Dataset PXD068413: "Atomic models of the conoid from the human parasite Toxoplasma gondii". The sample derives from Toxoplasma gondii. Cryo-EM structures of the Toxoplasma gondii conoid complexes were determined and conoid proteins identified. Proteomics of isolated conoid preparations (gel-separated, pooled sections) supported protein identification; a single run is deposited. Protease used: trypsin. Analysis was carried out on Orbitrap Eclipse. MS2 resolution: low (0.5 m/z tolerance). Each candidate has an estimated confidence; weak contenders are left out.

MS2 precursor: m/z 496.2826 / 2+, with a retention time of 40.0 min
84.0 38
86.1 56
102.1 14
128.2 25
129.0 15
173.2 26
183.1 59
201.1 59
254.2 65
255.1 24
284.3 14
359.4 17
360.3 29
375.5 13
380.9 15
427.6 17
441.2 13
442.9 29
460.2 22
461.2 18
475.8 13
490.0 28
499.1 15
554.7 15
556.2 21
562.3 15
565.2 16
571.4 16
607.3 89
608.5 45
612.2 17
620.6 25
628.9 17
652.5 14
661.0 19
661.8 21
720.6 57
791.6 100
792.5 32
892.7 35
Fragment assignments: {"y3+ +SPR": 359.4, "y4+ +T": 460.2, "y5+ +F": 607.3, "y6+ +L": 720.6, "y7+ +A": 791.6, "y8+ +T": 892.7, "b2+ +VT": 201.1, "b2-H2O+": 183.1, "a2+": 173.2, "b3-H2O+ or y2-H2O+": 254.2, "L/I immonium": 86.1, "y5+ iso1": 608.5, "y7+ iso1": 792.5}
Sequences that fit:
1. VTALFTSPR, probability 0.99
PTMs: none | Precursor mass error: +0.8 ppm | Matched intensity: 56% | Bond coverage: 6 of 8 | Source protein: Transmembrane protein (TGME49_263660, A0A125YUJ8) | Location: 273-281 | Species: Toxoplasma gondii